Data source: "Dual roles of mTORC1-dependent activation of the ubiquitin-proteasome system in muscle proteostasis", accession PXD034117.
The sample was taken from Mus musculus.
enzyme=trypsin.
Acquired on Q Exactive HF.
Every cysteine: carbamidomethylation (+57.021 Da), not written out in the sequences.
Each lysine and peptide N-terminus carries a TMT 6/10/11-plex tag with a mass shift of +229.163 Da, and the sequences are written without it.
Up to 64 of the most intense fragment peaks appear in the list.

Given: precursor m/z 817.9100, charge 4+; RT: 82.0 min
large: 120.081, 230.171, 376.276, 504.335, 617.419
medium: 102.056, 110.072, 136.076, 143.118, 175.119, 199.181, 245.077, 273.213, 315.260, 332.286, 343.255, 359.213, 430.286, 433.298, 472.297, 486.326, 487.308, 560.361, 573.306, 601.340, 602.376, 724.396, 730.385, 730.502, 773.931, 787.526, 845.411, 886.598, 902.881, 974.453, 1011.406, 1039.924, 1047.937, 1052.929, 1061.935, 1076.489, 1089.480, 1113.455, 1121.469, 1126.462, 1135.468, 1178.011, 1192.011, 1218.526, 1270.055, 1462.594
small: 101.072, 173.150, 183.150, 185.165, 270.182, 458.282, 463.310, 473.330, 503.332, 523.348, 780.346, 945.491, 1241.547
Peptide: LEEEDEDEEDGERGCTFLVGLIQK (99%)
Modifications: only the fixed ones
Elemental formula: C133[13C]8H224N32[15N]2O52S
Calculated monoisotopic mass: 3267.5859 Da
Precursor mass error: +7.7 ppm
Intensity explained: 74%
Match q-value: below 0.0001
Residues whose order the peaks leave open: E9-D10, G11-R13, G14-C15
Fragment annotation: immonium Q at 101.072 | immonium E at 102.056 | immonium F at 120.081 | intact tag at 230.171 | internal ED at 245.077 | internal LVG at 270.182 | a(1) at 315.260 | b(1) at 343.255 | y(1) at 376.276 | b(2) at 472.297 | y(2)-H2O at 486.326 | y(2)-NH3 at 487.308 | y(2) at 504.335 | b(3) at 601.340 | y(3) at 617.419 | b(4) at 730.385 | y(4) at 730.502 | y(5) at 787.526 | b(5) at 845.411 | y(6) at 886.598 | b(13)++ at 902.881 | b(6) at 974.453 | b(15)++ at 1011.406 | b(16)-H2O++ at 1052.929 | b(16)++ at 1061.935 | b(7) at 1089.480 | b(17)-H2O++ at 1126.462 | b(17)++ at 1135.468 | b(18)++ at 1192.011 | b(8) at 1218.526 | b(19)++ at 1241.547 | b(20)++ at 1270.055 | b(10) at 1462.594